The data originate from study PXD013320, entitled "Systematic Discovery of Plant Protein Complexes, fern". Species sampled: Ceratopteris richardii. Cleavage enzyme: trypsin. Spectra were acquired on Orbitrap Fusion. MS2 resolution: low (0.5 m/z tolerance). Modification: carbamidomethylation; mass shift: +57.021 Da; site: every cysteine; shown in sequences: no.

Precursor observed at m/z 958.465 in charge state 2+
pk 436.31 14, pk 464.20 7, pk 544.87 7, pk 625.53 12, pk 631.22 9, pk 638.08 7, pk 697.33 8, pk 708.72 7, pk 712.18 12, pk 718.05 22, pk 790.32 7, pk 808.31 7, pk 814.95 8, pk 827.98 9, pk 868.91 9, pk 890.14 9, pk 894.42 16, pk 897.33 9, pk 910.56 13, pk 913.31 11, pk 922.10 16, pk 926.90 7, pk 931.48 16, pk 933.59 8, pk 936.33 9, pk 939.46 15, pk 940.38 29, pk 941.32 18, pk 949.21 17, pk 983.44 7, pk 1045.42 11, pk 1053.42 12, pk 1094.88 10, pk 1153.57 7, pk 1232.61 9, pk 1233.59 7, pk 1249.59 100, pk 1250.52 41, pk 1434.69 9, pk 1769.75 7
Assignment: [Gln->pyro-Glu]-QTGPDGKPVNQVYLCEK
Conf.: 90%
Alternative assignments: -
Modifications: cyclisation to pyroglutamate on the N-terminus
Theoretical neutral mass: 1914.9146 Da
Share of listed intensity explained: 54%
Backbone bonds with an ion: 7 of 16
Organism: Ceratopteris richardii
Order taken from the database: Q1-D5, G6-K7, P8-V9, Q11-V12, Y13-L14, C15-E16
Ion assignments:
  436.31 y3
  712.18 y5
  939.46 y7
  1053.42 y8
  1249.59 y10
  625.53 y10 2+
  1434.69 y12
  718.05 y12 2+
  1769.75 b16
  1232.61 y10-NH3
  708.72 y12-H2O 2+
  814.95 y14-H2O 2+
  464.20 b5-H2O
  949.21 prec-H2O 2+
  1233.59 y10-NH3 isotope
  1250.52 y10 isotope